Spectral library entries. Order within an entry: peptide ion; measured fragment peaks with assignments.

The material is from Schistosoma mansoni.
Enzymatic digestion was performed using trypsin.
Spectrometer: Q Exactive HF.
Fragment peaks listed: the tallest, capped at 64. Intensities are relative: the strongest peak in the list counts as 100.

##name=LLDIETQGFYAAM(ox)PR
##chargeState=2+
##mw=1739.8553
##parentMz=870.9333
MZ,I,ion
120.080,6,imm F
129.102,7,
131.118,5,
136.075,17,imm Y
157.133,4,
175.119,8,y1+
199.180,39,a2+
201.123,32,LD-CO internal
213.086,5,
227.175,31,b2+
229.118,29,LD internal
243.133,7,IE internal
255.145,6,y2-NH3+
263.139,3,
272.172,18,y2+
274.122,9,
296.107,3,
303.390,3,
326.172,4,
342.202,92,b3+
358.161,5,DIE internal
359.158,3,ETQ internal
399.862,7,
399.998,7,
400.025,6,
419.205,5,y3+
426.247,4,y4-CH4SO+
427.292,14,
441.197,4,
453.234,4,
471.245,10,LDIE internal
490.244,11,y4+
497.281,6,y5-CH4SO+
532.846,3,
561.280,19,y5+
565.174,4,
572.292,4,
660.346,17,y6-CH4SO+
724.343,22,y6+
759.434,6,
807.416,14,y7-CH4SO+
864.436,89,y8-CH4SO+
919.621,5,
928.431,67,y8+
974.489,5,
975.466,8,
992.493,42,y9-CH4SO+
1039.472,7,y9-NH3+
1054.526,5,
1056.491,43,y9+
1093.540,100,y10-CH4SO+
1129.613,6,
1135.571,5,
1157.533,43,y10+
1204.574,12,
1222.582,91,y11-CH4SO+
1286.583,15,y11+
1335.664,7,y12-CH4SO+
1450.701,9,y13-CH4SO+
1466.471,5,
1514.692,20,y13+
1528.788,5,
1600.094,22,
3197.751,25,
How sure: 0.99

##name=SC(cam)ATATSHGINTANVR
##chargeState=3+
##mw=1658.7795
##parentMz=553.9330
MZ,I,ion
124.223,2,
128.131,3,
129.102,7,
130.086,3,
133.043,3,imm C(cam)
136.076,7,
145.096,4,AT-CO internal
147.085,3,
147.113,6,
155.081,3,AT-H2O internal
157.061,6,
158.091,3,y1-NH3+
171.076,5,
173.092,10,AT internal
175.119,12,y1+
196.006,3,
198.671,13,
199.207,3,
204.079,3,
213.032,6,
220.075,8,a2+
225.098,6,SH internal
226.118,3,
228.097,17,
248.070,21,b2+
261.155,6,
367.708,3,
371.206,4,y3-NH3+
388.229,5,y3+
459.269,5,y4+
674.357,26,y6+
686.264,4,
787.443,7,y7+
827.445,7,
844.462,100,y8+
981.519,29,y9+
997.636,6,
1068.550,23,y10+
1661.857,8,
How sure: 0.99

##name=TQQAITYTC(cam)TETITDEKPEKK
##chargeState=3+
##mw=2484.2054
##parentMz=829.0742
MZ,I,ion
183.006,8,
183.096,8,
183.398,9,
189.069,9,
195.077,31,
197.859,39,
197.870,24,
200.103,13,QA internal
204.134,8,
205.275,9,
230.113,100,b2+
235.107,11,
237.123,18,TY-CO internal
238.220,9,
265.117,19,TY internal
268.166,11,
275.207,19,y2+
313.185,12,QAI internal
339.394,10,
347.992,10,
358.173,13,b3+
367.197,49,
379.199,12,
393.341,14,
393.376,11,
402.686,14,
402.722,23,
429.209,26,b4+
437.422,10,
440.685,14,
482.224,24,
501.303,62,y4+
597.597,13,
629.397,20,y5+
673.277,15,
758.436,42,y6+
811.374,27,
873.463,19,y7+
974.513,77,y8+
1087.604,18,y9+
1188.639,23,y10+
1300.692,19,
1366.685,20,
1578.776,28,y13+
1610.751,26,
1611.005,34,
1841.870,28,
1869.295,24,
How sure: 0.99